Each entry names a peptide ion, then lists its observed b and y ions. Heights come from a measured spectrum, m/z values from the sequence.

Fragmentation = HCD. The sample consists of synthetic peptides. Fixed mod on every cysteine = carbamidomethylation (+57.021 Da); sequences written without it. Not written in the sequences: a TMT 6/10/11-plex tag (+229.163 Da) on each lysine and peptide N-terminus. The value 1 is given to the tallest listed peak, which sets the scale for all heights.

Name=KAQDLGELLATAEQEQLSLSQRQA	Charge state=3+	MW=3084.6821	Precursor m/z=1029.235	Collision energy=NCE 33
"Mass","rel_int","Ion"
"374.215","0.053","y3"
"393.766","0.026","b3^2"
"451.279","0.329","b4^2"
"502.273","0.066","y4"
"507.821","0.066","b5^2"
"536.332","0.053","b6^2"
"587.428","0.026","b1"
"589.305","0.197","y5"
"600.853","0.776","b7^2"
"657.395","1.000","b8^2"
"702.389","0.105","y6"
"713.937","0.724","b9^2"
"749.456","0.513","b10^2"
"789.421","0.290","y7"
"799.980","0.197","b11^2"
"835.498","0.066","b12^2"
"900.019","0.118","b13^2"
"901.551","0.066","b4"
"902.505","0.158","y8"
"964.049","0.066","b14^2"
"1028.570","0.263","b15^2"
"1030.564","0.158","y9"
"1071.656","0.026","b6"
"1092.599","0.079","b16^2"
"1149.141","0.026","b17^2"
"1159.607","0.105","y10"
"1192.657","0.013","b18^2"
"1200.699","0.092","b7"
"1287.665","0.118","y11"
"1313.783","0.053","b8"
"1416.708","0.105","y12"
"1426.867","0.053","b9"
"1487.745","0.092","y13"
"1497.904","0.039","b10"
"1588.792","0.066","y14"
"1659.830","0.053","y15"
END

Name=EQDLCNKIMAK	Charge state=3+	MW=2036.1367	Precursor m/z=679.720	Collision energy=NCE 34
"Mass","rel_int","Ion"
"359.213","0.364","b1"
"376.276","0.455","y1"
"447.313","0.364","y2"
"487.271","0.091","b2"
"524.851","0.182","y5^2"
"578.353","0.636","y3"
"581.873","0.091","y6^2"
"602.298","1.000","b3"
"661.888","0.273","y7^2"
"673.861","0.636","b7^2"
"691.437","0.364","y4"
"715.382","0.182","b4"
"718.430","0.818","y8^2"
"730.403","0.364","b8^2"
"775.944","0.091","y9^2"
"795.923","0.273","b9^2"
"831.441","0.182","b10^2"
"839.973","0.182","y10^2"
END

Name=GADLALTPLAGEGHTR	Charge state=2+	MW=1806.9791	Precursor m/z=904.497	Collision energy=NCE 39
"Mass","rel_int","Ion"
"175.119","0.180","y1"
"276.167","0.030","y2"
"287.192","0.110","b1"
"358.229","0.120","b2"
"413.226","0.040","y3"
"470.247","0.300","y4"
"473.256","1.000","b3"
"586.340","0.340","b4"
"656.311","0.070","y6"
"657.377","0.480","b5"
"727.348","0.050","y7"
"770.461","0.260","b6"
"840.432","0.060","y8"
"871.509","0.180","b7"
"937.485","0.340","y9"
"1038.533","0.120","y10"
"1081.646","0.040","b9"
"1151.617","0.110","y11"
"1222.654","0.110","y12"
"1335.738","0.200","y13"
"1338.747","0.030","b12"
"1450.765","0.030","y14"
END

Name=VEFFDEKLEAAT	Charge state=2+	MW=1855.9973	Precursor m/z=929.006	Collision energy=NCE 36
"Mass","rel_int","Ion"
"329.239","0.410","b1"
"458.281","0.530","b2"
"605.350","0.270","b3"
"677.376","0.440","b7^2"
"733.918","0.260","b8^2"
"752.418","0.160","b4"
"798.440","1.000","b9^2"
"833.958","0.680","b10^2"
"861.524","0.150","y6"
"867.445","0.900","b5"
"869.477","0.400","b11^2"
"990.567","0.400","y7"
"996.488","0.240","b6"
"1105.594","0.190","y8"
"1252.662","0.150","y9"
"1399.731","0.150","y10"
"1528.773","0.180","y11"
END

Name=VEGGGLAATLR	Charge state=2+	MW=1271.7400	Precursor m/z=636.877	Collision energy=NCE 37
"Mass","rel_int","Ion"
"175.119","0.700","y1"
"288.203","0.110","y2"
"329.239","0.390","b1"
"389.251","0.070","y3"
"458.281","0.310","b2"
"460.288","0.040","y4"
"515.303","0.080","b3"
"531.325","0.080","y5"
"572.324","0.100","b4"
"629.346","0.700","b5"
"701.430","0.050","y7"
"742.430","0.900","b6"
"758.452","0.100","y8"
"813.467","0.860","b7"
"815.473","0.790","y9"
"884.504","0.520","b8"
"944.516","1.000","y10"
"985.552","0.330","b9"
END

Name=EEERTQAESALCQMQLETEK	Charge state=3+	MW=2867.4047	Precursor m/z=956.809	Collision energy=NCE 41
"Mass","rel_int","Ion"
"359.213","0.210","b1"
"376.276","1.000","y1"
"387.203","0.090","b4^2"
"488.255","0.210","b2"
"505.318","0.450","y2"
"601.796","0.240","b8^2"
"606.366","0.690","y3"
"617.298","0.180","b3"
"645.312","0.400","b9^2"
"680.831","0.390","b10^2"
"735.409","0.540","y4"
"737.373","0.310","b11^2"
"817.388","0.200","b12^2"
"848.493","0.550","y5"
"881.417","0.200","b13^2"
"976.551","0.150","y6"
"1107.592","0.090","y7"
END

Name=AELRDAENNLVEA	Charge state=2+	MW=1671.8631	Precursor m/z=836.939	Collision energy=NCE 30
"Mass","rel_int","Ion"
"219.098","0.040","y2"
"301.207","0.050","b1"
"318.166","0.040","y3"
"430.250","0.100","b2"
"431.250","0.030","y4"
"443.253","0.020","b6^2"
"507.775","0.070","b7^2"
"543.334","0.020","b3"
"564.796","0.070","b8^2"
"621.817","0.640","b9^2"
"622.318","0.510","y11^2"
"678.359","1.000","b10^2"
"699.435","0.010","b4"
"727.894","0.740","b11^2"
"792.415","0.470","b12^2"
"814.462","0.080","b5"
"1014.542","0.020","b7"
"1128.585","0.030","b8"
"1242.628","0.050","b9"
"1243.628","0.080","y11"
"1355.712","0.040","b10"
"1454.780","0.030","b11"
END

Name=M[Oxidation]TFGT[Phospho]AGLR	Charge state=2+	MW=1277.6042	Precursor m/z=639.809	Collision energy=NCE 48
"Mass","rel_int","Ion"
"175.119","1.000","y1"
"288.203","0.070","y2"
"345.224","0.090","y3"
"377.206","0.050","b1"
"416.262","0.240","y4"
"478.253","0.050","b2"
"625.322","0.020","b3"
END

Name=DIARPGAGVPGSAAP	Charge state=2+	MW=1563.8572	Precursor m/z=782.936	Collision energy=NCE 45
"Mass","rel_int","Ion"
"116.071","1.000","y1"
"187.108","0.350","y2"
"345.197","0.570","b1"
"458.281","0.290","b2"
"484.280","0.190","b8^2"
"499.251","0.070","y6"
"529.318","0.260","b3"
"533.814","0.130","b9^2"
"582.340","0.100","b10^2"
"610.851","0.250","b11^2"
"654.367","0.460","b12^2"
"685.419","0.140","b4"
"689.886","0.090","b13^2"
"967.552","0.180","b8"
"1066.621","0.100","b9"
"1220.675","0.100","y14"
END

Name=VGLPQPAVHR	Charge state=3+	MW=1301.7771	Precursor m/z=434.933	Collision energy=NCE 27
"Mass","rel_int","Ion"
"175.119","0.050","y1"
"290.172","0.220","y5^2"
"312.178","0.030","y2"
"329.239","0.010","b1"
"386.260","0.110","b2"
"402.727","0.030","y7^2"
"411.246","0.070","y3"
"482.283","0.080","y4"
"499.344","1.000","b3"
"579.336","0.790","y5"
"596.397","0.010","b4"
"707.395","0.020","y6"
"724.456","0.100","b5"
END

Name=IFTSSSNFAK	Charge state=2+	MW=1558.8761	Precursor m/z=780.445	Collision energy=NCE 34
"Mass","rel_int","Ion"
"343.254","1.000","b1"
"376.276","0.520","y1"
"447.313","0.320","y2"
"490.323","0.400","b2"
"591.370","0.270","b3"
"594.381","0.180","y3"
"678.402","0.140","b4"
"708.424","0.120","y4"
"765.434","0.200","b5"
"795.456","0.180","y5"
"852.466","0.070","b6"
"882.488","0.180","y6"
"966.509","0.130","b7"
"969.520","0.230","y7"
"1070.568","0.280","y8"
"1113.578","0.120","b8"
"1184.615","0.100","b9"
"1217.636","0.510","y9"
END

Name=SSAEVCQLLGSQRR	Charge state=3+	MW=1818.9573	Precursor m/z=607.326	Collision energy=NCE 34
"Mass","rel_int","Ion"
"166.114","0.020","y2^2"
"175.119","0.500","y1"
"230.143","0.010","y3^2"
"273.659","0.030","y4^2"
"302.170","0.060","y5^2"
"317.202","0.080","b1"
"331.220","0.030","y2"
"358.712","0.110","y6^2"
"404.234","0.040","b2"
"415.254","0.070","y7^2"
"459.279","0.030","y3"
"475.271","0.130","b3"
"479.283","0.080","y8^2"
"546.311","0.040","y4"
"559.298","0.070","y9^2"
"603.332","0.270","y5"
"604.314","1.000","b4"
"608.833","0.520","y10^2"
"673.354","0.030","y11^2"
"703.382","0.630","b5"
"708.872","0.030","y12^2"
"716.416","0.120","y6"
"752.388","0.110","y13^2"
"823.430","0.330","b13^2"
"829.500","0.040","y7"
"863.413","0.170","b6"
"957.559","0.020","y8"
"991.472","0.200","b7"
"1104.556","0.080","b8"
END

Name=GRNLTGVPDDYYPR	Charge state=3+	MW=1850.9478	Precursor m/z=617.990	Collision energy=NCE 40
"Mass","rel_int","Ion"
"175.119","0.230","y1"
"222.150","0.130","b2^2"
"272.172","0.300","y2"
"279.172","0.140","b3^2"
"287.192","0.030","b1"
"335.714","0.020","b4^2"
"386.237","0.050","b5^2"
"414.748","0.400","b6^2"
"435.235","0.100","y3"
"443.293","0.030","b2"
"464.282","0.200","b7^2"
"512.809","0.030","b8^2"
"557.336","0.030","b3"
"570.322","0.260","b9^2"
"598.298","0.930","y4"
"627.836","1.000","b10^2"
"670.420","0.020","b4"
"709.367","0.100","b11^2"
"713.325","0.470","y5"
"771.467","0.030","b5"
"790.899","0.020","b12^2"
"828.352","0.260","y6"
"828.489","0.180","b6"
"925.405","0.620","y7"
"1024.473","0.030","y8"
"1081.495","0.110","y9"
"1139.637","0.020","b9"
"1182.543","0.050","y10"
"1254.664","0.120","b10"
"1295.627","0.030","y11"
"1409.670","0.020","y12"
"1417.727","0.010","b11"
END